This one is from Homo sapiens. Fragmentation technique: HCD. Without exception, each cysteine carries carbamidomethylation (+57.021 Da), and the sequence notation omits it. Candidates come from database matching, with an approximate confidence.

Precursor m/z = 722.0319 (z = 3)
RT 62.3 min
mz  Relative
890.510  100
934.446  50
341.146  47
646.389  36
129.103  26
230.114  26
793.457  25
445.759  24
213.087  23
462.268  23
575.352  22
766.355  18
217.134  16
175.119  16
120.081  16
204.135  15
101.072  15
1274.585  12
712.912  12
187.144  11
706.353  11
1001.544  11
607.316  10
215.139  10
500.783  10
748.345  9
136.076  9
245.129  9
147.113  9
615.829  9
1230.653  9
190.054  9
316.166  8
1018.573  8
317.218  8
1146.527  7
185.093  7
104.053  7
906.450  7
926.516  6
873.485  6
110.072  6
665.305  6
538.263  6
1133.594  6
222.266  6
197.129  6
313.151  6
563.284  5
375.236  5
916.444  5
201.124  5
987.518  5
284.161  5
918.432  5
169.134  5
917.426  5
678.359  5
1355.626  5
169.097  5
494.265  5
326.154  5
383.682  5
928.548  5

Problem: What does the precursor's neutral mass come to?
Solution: From (m/z − 1.00728) × 3 we get 2163.074 Da.

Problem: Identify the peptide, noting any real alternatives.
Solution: MPPPNQTPAPDQPFALSTVR (prob. 0.98)

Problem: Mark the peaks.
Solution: 175.119 is y1, 375.236 is y3, 462.268 is y4, 575.352 is y5, 646.389 is y6, 793.457 is y7, 890.510 is y8, 445.759 is y8^2, 1018.573 is y9, 1133.594 is y10, 1230.653 is y11, 615.829 is y11^2, 326.154 is b3, 665.305 is b6, 766.355 is b7, 934.446 is b9, 1146.527 is b11, 1274.585 is b12, 873.485 is y8-NH3, 1001.544 is y9-NH3, 500.783 is y9-H2O^2, 607.316 is y11-NH3^2, 748.345 is b7-H2O, 916.444 is b9-H2O, 917.426 is b9-NH3, 906.450 is a9, 169.097 is PA internal, 185.093 is PD-CO internal, 201.124 is LS internal, 213.087 is PD internal, 217.134 is PF-CO internal, 230.114 is QT internal, 245.129 is PF internal, 316.166 is PFA internal, 341.146 is PDQ internal, 538.263 is PPNQT internal, 101.072 is Imm-Q, 104.053 is Imm-M, 120.081 is Imm-F, 918.432 is b9-NH3+i

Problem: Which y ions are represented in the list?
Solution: y1, y3, y4, y5, y6, y7, y8, y9, y10 and y11.

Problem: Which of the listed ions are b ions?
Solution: b3, b6, b7, b9, b11 and b12.

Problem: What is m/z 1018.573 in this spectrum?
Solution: The peak at m/z 1018.573 is y9: the last 9 residues (QPFALSTVR), charge 1+.